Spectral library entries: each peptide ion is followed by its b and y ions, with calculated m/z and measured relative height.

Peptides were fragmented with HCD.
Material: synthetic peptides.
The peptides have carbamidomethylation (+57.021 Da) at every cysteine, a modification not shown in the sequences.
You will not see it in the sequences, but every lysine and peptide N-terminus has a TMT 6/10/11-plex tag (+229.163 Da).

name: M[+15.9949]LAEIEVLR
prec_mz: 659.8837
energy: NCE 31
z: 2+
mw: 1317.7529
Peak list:
[175.119,100] <y1>,
[288.203,5] <y2>,
[377.206,26] <b1>,
[387.271,64] <y3>,
[490.290,11] <b2>,
[561.327,8] <b3>,
[629.398,75] <y5>,
[690.369,47] <b4>,
[758.441,25] <y6>,
[803.453,23] <b5>,
[829.478,54] <y7>,
[932.496,68] <b6>,
[942.562,73] <y8>,
[1031.564,51] <b7>,
[1144.649,23] <b8>

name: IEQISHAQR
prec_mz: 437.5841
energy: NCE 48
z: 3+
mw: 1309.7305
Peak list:
[175.119,53] <y1>,
[256.140,9] <y4 2+>,
[303.178,13] <y2>,
[343.254,71] <b1>,
[374.215,41] <y3>,
[472.297,100] <b2>,
[511.274,15] <y4>,
[598.306,18] <y5>,
[600.355,34] <b3>,
[713.440,2] <b4>

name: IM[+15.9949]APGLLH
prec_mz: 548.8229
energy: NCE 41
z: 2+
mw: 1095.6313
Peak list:
[156.077,100] <y1>,
[269.161,10] <y2>,
[343.254,16] <b1>,
[490.290,13] <b2>,
[536.319,4] <y5>,
[561.327,16] <b3>,
[658.380,1] <b4>,
[715.401,26] <b5>,
[828.485,14] <b6>,
[941.569,1] <b7>

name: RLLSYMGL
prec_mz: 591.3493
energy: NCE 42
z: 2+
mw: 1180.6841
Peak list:
[132.102,82] <y1>,
[189.123,75] <y2>,
[320.164,17] <y3>,
[350.239,100] <b4 2+>,
[386.271,34] <b1>,
[431.771,77] <b5 2+>,
[497.291,31] <b6 2+>,
[499.355,9] <b2>,
[525.802,21] <b7 2+>,
[612.439,11] <b3>,
[699.471,62] <b4>,
[862.535,65] <b5>,
[993.575,8] <b6>,
[1050.597,7] <b7>

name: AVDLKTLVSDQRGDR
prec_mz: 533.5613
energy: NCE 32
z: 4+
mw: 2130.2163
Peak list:
[175.119,8] <y1>,
[316.167,100] <y5 2+>,
[347.167,1] <y3>,
[493.326,3] <b5 2+>,
[515.303,11] <b3>,
[539.648,22] <y12 3+>,
[543.850,5] <b6 2+>,
[600.392,5] <b7 2+>,
[611.013,1] <y14 3+>,
[649.926,4] <b8 2+>,
[653.042,13] <b14 3+>,
[693.442,1] <b9 2+>,
[750.956,69] <b10 2+>

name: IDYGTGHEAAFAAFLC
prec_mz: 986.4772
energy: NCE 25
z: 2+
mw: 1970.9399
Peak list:
[179.048,5] <y1>,
[292.133,6] <y2>,
[343.254,1] <b1>,
[439.201,3] <y3>,
[458.281,4] <b2>,
[510.238,2] <y4>,
[551.772,6] <b8 2+>,
[581.275,2] <y5>,
[587.291,12] <b9 2+>,
[621.345,2] <b3>,
[622.809,30] <b10 2+>,
[696.343,31] <b11 2+>,
[728.344,2] <y6>,
[731.862,58] <b12 2+>,
[767.380,100] <b13 2+>,
[779.414,1] <b5>,
[836.435,1] <b6>,
[840.915,54] <b14 2+>,
[897.457,24] <b15 2+>,
[973.494,4] <b7>,
[1102.537,4] <b8>,
[1173.574,4] <b9>,
[1244.611,6] <b10>,
[1391.679,6] <b11>,
[1462.716,4] <b12>,
[1514.673,1] <y14>,
[1533.754,4] <b13>,
[1680.822,1] <b14>